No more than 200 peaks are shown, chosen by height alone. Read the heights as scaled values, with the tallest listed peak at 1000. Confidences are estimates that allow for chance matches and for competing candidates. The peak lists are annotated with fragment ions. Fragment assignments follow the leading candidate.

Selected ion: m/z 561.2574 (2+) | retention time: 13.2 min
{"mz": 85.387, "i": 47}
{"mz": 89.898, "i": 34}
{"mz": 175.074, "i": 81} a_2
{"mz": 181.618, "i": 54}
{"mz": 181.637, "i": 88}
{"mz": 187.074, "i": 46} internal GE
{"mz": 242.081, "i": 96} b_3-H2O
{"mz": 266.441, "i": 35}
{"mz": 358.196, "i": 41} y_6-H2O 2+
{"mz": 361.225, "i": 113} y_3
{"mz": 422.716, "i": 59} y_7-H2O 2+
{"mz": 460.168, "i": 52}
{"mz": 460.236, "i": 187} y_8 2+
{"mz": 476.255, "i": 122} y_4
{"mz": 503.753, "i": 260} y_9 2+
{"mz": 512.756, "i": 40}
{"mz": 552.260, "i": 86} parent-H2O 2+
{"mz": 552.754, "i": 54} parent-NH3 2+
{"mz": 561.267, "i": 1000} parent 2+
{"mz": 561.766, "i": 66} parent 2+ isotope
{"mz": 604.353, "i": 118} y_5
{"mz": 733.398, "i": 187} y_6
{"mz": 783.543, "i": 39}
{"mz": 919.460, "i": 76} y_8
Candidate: DSGEEKDVSR
Assignment confidence: 0.99
Error: +0.5 ppm | Cleavages seen: 6 of 9 | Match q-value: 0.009

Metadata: Sampled organism(s): Arabidopsis thaliana. Experimental condition: genotype: DCS1 overexpression (YFP tag); treatment: immunoprecipitation bait DCS1 (YFP tag). The peptides result from digestion with trypsin. Instrument: Orbitrap Fusion (fragmentation by HCD).